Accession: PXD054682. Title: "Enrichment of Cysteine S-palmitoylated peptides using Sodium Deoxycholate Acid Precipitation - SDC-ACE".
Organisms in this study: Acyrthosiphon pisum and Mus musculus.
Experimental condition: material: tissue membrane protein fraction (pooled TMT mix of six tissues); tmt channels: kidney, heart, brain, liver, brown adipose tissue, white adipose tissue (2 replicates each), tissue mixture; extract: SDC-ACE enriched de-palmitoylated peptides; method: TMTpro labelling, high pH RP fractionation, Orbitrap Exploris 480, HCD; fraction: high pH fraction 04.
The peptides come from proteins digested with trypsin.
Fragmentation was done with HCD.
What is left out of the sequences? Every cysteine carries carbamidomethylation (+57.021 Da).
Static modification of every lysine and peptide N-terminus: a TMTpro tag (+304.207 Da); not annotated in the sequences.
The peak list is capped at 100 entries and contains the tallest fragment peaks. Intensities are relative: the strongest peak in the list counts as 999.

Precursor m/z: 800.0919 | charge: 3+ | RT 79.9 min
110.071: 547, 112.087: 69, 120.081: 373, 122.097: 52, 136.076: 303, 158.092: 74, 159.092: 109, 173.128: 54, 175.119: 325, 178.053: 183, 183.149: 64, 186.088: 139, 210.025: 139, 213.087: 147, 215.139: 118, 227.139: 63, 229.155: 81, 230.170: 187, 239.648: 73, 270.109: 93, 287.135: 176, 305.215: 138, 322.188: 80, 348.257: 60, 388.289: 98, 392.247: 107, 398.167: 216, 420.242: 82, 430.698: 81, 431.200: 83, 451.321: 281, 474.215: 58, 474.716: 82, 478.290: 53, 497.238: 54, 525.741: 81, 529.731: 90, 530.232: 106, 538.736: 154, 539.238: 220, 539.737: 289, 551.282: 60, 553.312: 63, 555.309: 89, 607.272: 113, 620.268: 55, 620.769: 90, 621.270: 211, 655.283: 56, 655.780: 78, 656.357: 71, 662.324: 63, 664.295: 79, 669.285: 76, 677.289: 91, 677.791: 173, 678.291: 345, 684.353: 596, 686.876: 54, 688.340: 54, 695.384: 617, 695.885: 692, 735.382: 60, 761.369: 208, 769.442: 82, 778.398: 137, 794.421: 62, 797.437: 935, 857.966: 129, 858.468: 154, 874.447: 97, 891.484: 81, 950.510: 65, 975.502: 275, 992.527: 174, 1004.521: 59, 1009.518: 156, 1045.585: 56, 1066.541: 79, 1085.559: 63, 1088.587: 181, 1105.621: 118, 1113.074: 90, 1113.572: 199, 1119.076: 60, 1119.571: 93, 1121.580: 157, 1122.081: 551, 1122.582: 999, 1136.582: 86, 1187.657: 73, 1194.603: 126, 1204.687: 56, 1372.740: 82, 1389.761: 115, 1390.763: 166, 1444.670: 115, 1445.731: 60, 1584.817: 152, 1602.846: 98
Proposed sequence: SYELPDGQVITIGNERFR
Match probability: 0.99
Competing matches: nothing close
PTMs: only the fixed ones
Chemical formula: C100[13C]7H169N27[15N]2O33
Calculated monoisotopic mass: 2397.2613 Da
Matched intensity: 49%
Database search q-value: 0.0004
Observed mass: 2397.254 Da
Order not fixed by the main ion series: P5-D6, G13-E15
Marked peaks: 175.119 (y1) | 322.188 (y2) | 478.290 (y3) | 239.648 (y3(2+)) | 778.398 (y6) | 891.484 (y7) | 992.527 (y8) | 1105.621 (y9) | 553.312 (y9(2+)) | 1204.687 (y10) | 1389.761 (y12) | 695.384 (y12(2+)) | 857.966 (y15(2+)) | 392.247 (b1) | 555.309 (b2) | 684.353 (b3) | 797.437 (b4) | 1009.518 (b6) | 1066.541 (b7) | 1194.603 (b8) | 158.092 (y1-NH3) | 761.369 (y6-NH3) | 874.447 (y7-NH3) | 975.502 (y8-NH3) | 1088.587 (y9-NH3) | 1187.657 (y10-NH3) | 1372.740 (y12-NH3) | 686.876 (y12-NH3(2+)) | 1584.817 (y14-NH3) | 656.357 (a3) | 769.442 (a4) | 794.421 (p-NH3(3+)) | 270.109 (PDG internal) | 398.167 (PDGQ internal) | 497.238 (PDGQV internal) | 112.087 (Imm-R-NH3) | 120.081 (Imm-F) | 136.076 (Imm-Y) | 305.215 (cleaved tag) | 695.885 (y12(2+)+i) | 858.468 (y15(2+)+i) | 1390.763 (y12+i)